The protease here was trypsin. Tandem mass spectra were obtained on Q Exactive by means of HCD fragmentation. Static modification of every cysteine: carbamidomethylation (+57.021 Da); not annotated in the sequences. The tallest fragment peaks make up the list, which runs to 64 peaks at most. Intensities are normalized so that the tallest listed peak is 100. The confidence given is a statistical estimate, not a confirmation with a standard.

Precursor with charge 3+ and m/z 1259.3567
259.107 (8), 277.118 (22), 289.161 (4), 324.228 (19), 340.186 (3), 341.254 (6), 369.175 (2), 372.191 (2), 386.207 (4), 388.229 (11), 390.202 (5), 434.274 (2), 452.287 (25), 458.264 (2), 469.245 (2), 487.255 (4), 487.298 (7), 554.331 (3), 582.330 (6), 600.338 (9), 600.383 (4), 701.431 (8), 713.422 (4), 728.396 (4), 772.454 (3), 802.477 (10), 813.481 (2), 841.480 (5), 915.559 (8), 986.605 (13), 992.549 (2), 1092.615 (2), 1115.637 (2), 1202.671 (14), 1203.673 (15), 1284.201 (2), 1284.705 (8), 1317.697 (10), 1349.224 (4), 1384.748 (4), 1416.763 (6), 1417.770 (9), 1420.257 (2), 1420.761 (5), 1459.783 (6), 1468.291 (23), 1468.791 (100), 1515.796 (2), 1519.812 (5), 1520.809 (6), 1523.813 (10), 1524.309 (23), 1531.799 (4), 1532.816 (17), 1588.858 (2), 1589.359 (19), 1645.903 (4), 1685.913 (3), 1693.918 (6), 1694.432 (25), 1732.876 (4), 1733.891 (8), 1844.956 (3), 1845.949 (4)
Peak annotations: 289.161 y2+, 388.229 y3+, 487.298 y4+, 600.383 y5+, 701.431 y6+, 802.477 y7+, 915.559 y8+, 986.605 y9+, 1115.637 y10+, 1202.671 y11+, 1317.697 y12+, 1416.763 y13+, 1531.799 y14+, 1844.956 y17+, 1284.201 y24++, 1468.291 y28++, 1693.918 y32++, 277.118 b2+, 390.202 b3+, 487.255 b4+, 600.338 b5+, 713.422 b6+, 841.480 b7+, 1203.673 y22-NH3++, 1459.783 y28-NH3++, 1523.813 y29-NH3++, 259.107 b2-H2O+, 372.191 b3-H2O+, 469.245 b4-H2O+, 582.330 b5-H2O+, 992.549 b9-NH3+, 1685.913 b32-H2O++, 813.481 a7+, 324.228 int. LPI, 369.175 int. PAAE, 452.287 int. PILQ, 1417.770 y13+ isotope, 1524.309 y29-NH3++ isotope, 1845.949 y17+ isotope
Best match: EFLPILQPAAESGRPLLVIAEDVDSEALTTLVVNR (prob. 99%)
Precursor neutral mass: 3775.048 Da | Residues the ladder does not order: E1-F2, P8-E11, S12-V18, I19-E21, N34-R35